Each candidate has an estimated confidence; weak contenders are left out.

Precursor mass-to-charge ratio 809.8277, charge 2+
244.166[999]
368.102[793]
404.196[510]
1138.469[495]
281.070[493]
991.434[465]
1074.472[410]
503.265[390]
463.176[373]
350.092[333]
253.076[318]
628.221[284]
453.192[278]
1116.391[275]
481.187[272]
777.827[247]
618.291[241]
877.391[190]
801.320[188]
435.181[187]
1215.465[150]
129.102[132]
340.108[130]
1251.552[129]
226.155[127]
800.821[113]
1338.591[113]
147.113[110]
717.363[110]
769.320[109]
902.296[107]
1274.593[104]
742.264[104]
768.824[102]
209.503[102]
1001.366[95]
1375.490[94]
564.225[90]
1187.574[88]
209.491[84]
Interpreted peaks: 147.113 is y1 +K, 244.166 is y2 +P, 404.196 is y3 +C[+57.0215], 503.265 is y4 +V, 618.291 is y5 +D, 717.363 is y6 +V, 877.391 is y7 +C[+57.0215], 991.434 is y8 +N, 1138.469 is y9 +M[+15.9949], 1251.552 is y10 +I, 1338.591 is y11 +S, 281.070 is b2 +C[+39.9949]H, 368.102 is b3 +S, 481.187 is b4 +I, 628.221 is b5 +M[+15.9949], 742.264 is b6 +N, 902.296 is b7 +C[+57.0215], 1001.366 is b8 +V, 1116.391 is b9 +D, 1215.465 is b10 +V, 1375.490 is b11 +C[+57.0215], 129.102 is y1-H2O, 226.155 is y2-H2O, 1074.472 is y9-CH4SO, 1274.593 is y11-CH4SO, 350.092 is b3-H2O, 463.176 is b4-H2O, 564.225 is b5-CH4SO, 253.076 is a2, 340.108 is a3, 453.192 is a4, 777.827 is precursor-CH4SO++, 800.821 is precursor-H2O++, 801.320 is precursor-NH3++
Shortlist:
#1 C[+39.9949]HSIM[+15.9949]NC[+57.0215]VDVC[+57.0215]PK (confidence 0.75)
#2 something unlisted (confidence 0.25)
Measured neutral mass: 1617.641 Da

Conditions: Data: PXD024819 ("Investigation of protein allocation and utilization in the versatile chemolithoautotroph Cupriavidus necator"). The sample was obtained from Cupriavidus necator H16. Sample conditions: strain: H16 (DSM 428); genome: GCA_000009285.2; material: whole cells; setting: chemostat steady state; medium: minimal medium, ammonium limitation (fructose carbon source); dilution rate: 0.25 per hour. Peptides were produced with trypsin as the protease. The instrument was Q Exactive HF, and the fragmentation method was HCD.